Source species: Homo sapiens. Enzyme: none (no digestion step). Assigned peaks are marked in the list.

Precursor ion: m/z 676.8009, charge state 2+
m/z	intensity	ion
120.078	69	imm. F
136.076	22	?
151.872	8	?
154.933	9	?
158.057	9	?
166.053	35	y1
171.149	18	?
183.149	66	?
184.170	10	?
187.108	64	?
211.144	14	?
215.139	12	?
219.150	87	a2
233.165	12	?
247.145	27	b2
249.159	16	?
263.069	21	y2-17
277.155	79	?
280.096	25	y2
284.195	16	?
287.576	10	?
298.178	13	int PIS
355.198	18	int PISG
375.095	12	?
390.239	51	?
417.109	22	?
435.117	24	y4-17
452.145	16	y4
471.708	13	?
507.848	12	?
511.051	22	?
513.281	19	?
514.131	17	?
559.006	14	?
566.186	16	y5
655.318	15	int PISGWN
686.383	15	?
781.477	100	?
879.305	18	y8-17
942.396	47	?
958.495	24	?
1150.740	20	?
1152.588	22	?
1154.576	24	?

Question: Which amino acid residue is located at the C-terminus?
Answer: M = methionine.

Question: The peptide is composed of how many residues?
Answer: Peptide length = 12 residues.

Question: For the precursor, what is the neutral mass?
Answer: Using (m/z − 1.00728) × 2, the mass is 1351.587 Da.

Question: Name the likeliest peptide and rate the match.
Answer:
- FVPISGWNGDNM[+15.9949] | 99%

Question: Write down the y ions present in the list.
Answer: y1, y2, y4 and y5.

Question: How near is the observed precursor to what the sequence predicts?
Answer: That is an error of +0.4 ppm, since the calculated m/z is 676.8006.

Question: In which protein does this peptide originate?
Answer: Elongation factor 1-alpha 1 (EEF1A1, P68104), residues 190 to 201 (not unique: other genes encoding it, 1).

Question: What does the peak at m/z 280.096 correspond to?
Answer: The peak at m/z 280.096 belongs to y2, i.e. the last 2 residues (NM), charge 1+.